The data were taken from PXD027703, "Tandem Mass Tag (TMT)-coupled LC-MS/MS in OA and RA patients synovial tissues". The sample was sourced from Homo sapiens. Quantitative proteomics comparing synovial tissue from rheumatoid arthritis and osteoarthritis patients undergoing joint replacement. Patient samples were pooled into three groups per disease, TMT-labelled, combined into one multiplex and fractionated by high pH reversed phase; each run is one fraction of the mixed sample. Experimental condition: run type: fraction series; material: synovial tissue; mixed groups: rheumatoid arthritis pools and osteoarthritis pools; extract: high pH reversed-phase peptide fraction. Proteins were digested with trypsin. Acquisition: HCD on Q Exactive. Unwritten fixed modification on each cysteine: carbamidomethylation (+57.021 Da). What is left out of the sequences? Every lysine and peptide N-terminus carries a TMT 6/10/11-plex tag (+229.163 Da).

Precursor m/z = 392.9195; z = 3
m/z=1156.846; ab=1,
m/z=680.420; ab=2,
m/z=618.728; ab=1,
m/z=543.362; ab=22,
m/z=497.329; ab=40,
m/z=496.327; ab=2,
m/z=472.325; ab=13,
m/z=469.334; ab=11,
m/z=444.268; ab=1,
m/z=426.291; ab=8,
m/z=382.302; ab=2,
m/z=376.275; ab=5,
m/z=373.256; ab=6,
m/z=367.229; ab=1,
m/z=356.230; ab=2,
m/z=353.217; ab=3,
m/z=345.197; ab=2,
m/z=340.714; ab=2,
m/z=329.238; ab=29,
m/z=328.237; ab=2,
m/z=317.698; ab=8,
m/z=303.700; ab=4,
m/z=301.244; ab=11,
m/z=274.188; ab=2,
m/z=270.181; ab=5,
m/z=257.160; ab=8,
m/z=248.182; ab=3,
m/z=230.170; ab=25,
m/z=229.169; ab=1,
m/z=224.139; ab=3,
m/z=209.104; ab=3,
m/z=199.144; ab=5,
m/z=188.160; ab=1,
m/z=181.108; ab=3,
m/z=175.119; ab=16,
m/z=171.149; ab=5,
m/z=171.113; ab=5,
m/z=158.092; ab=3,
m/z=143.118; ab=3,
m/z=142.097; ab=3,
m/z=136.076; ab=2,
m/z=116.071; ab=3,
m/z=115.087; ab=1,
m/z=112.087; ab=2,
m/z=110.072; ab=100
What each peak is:
| m/z | ion |
|---|---|
| 175.12 | y1 +R |
| 274.19 | y2 +V |
| 373.26 | y3 +V |
| 472.33 | y4 +V |
| 543.36 | y5 +A |
| 680.42 | y6 +H |
| 340.71 | y6^2+ |
| 329.24 | b1 +V |
| 426.29 | b2 +P |
| 497.33 | b3 +A |
| 317.70 | b4^2+ +H |
| 353.22 | b5^2+ +A |
| 158.09 | y1-17 |
| 257.16 | y2-17 |
| 356.23 | y3-17 |
| 301.24 | a1 |
| 469.33 | a3 |
| 143.12 | int(AV-28) |
| 171.11 | int(AV) |
| 171.15 | int(VV-28) |
| 181.11 | int(AH-28) |
| 199.14 | int(VV) |
| 209.10 | int(AH) |
| 270.18 | int(AVV) |
| 110.07 | immonium H |
| 112.09 | immonium R-17 |
| 230.17 | tag ion |
Putative IDs:
* VPAHAVVVR (99%)
Modifications: only the fixed ones
Chemical formula: C51[13C]4H94N15[15N]O12
Backbone bonds with an ion: 8 of 8
Protein: Melanotransferrin (MELTF, P08582)
Location: 276-284
Organism: Homo sapiens
Stretches of unproven order: none